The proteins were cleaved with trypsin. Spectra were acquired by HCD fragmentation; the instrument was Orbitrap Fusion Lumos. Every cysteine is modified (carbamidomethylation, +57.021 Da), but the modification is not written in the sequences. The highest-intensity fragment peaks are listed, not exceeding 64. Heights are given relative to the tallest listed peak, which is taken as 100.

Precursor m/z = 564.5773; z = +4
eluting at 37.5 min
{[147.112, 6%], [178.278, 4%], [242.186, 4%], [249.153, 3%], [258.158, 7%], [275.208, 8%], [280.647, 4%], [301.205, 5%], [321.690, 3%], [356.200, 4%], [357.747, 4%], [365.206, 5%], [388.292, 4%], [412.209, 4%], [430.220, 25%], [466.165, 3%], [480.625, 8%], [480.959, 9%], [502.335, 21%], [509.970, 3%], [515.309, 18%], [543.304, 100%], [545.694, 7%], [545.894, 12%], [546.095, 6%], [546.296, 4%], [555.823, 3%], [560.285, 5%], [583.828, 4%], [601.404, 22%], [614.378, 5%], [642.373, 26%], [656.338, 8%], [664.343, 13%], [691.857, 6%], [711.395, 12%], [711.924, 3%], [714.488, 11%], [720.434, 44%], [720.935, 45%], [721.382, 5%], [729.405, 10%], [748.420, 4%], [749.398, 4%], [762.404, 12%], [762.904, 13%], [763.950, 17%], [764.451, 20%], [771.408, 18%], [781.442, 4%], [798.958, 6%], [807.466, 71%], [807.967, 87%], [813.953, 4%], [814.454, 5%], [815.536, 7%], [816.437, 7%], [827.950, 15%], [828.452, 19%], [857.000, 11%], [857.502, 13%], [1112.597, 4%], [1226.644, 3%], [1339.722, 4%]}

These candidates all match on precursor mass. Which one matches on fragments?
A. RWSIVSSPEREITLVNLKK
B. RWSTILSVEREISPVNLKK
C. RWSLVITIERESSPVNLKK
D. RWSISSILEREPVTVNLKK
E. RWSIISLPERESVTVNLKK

Best fit: A

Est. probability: 99%
Labelled peaks:
543.30  b4
807.97  y14^2 M+1
807.47  y14^2
720.94  y12^2 M+1
720.43  y12^2
642.37  b5
430.22  b3
601.40  y5
502.34  y4
764.45  y13^2 M+1
828.45  b14^2 M+1
515.31  a4
771.41  b13^2
763.95  y13^2
827.95  b14^2
762.90  b13-18^2 M+1
857.50  y15^2 M+1
664.34  b11^2
711.40  b6-18
762.40  b13-18^2
714.49  y6
857.00  y15^2
729.41  b6
480.96  y12^3 M+1
480.63  y12^3
275.21  y2
815.54  y7
816.44  b7
147.11  y1
798.96  y14-17^2
614.38  a5
301.21  y5^2
365.21  b6^2
242.19  int. LK
412.21  b3-18
388.29  y3
356.20  b6-18^2
357.75  y6^2
321.69  b5^2
711.92  y12-17^2